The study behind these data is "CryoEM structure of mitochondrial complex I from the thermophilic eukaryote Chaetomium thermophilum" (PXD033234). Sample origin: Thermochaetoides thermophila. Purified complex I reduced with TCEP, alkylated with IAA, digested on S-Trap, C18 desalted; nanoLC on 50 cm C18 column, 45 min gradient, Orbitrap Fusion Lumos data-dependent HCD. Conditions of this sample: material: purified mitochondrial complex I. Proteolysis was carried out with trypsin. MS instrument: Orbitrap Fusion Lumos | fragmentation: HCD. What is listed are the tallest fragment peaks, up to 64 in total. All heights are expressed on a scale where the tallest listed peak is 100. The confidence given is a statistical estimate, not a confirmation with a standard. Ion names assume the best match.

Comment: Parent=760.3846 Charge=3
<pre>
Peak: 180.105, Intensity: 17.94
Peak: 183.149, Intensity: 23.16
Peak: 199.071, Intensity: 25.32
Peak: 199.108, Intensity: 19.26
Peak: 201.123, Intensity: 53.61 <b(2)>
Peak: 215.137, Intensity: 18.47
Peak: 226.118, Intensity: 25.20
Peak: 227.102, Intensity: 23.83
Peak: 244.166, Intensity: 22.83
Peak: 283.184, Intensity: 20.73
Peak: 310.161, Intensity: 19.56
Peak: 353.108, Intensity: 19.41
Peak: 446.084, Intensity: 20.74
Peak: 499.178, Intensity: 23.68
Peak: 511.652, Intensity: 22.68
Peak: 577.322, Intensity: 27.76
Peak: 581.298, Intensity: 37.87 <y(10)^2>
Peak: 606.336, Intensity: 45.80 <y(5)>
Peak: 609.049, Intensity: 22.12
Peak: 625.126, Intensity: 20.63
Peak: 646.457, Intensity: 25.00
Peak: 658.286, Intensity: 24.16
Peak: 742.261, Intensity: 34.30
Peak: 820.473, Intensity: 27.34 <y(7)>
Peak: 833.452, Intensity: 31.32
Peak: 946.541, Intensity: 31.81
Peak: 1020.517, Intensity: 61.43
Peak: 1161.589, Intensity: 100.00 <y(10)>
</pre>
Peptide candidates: {"TVSSEIDVSSLPEDTIVFNAR": 0.60}
Precursor neutral mass: 2278.132 Da